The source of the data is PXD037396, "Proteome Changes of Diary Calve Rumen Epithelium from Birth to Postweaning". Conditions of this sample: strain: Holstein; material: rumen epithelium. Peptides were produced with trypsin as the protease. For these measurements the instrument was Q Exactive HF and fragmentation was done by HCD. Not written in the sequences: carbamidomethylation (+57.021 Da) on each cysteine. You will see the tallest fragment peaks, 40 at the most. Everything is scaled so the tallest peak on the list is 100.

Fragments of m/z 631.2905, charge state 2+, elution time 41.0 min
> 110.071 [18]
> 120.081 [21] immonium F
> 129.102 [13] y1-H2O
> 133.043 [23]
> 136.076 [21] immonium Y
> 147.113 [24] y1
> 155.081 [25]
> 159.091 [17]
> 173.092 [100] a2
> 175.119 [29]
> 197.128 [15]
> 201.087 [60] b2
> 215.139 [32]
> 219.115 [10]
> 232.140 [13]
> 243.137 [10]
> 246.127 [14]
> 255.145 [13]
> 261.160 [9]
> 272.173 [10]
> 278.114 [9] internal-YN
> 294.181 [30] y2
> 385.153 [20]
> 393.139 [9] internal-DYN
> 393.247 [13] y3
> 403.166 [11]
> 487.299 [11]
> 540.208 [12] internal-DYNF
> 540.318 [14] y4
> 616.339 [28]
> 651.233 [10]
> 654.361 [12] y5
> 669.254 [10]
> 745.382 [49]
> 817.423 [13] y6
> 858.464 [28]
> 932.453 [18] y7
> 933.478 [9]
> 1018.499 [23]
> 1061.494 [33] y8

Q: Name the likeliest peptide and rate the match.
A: AEEDYNFVFK
Match probability: 0.99
Probably co-isolated: ELCLEEALQR, charge 2, m/z 630.82; its peaks: y1 175.12, b3 403.17, y4 487.30, y5 616.34, y6 745.38, y7 858.46, y8 1018.50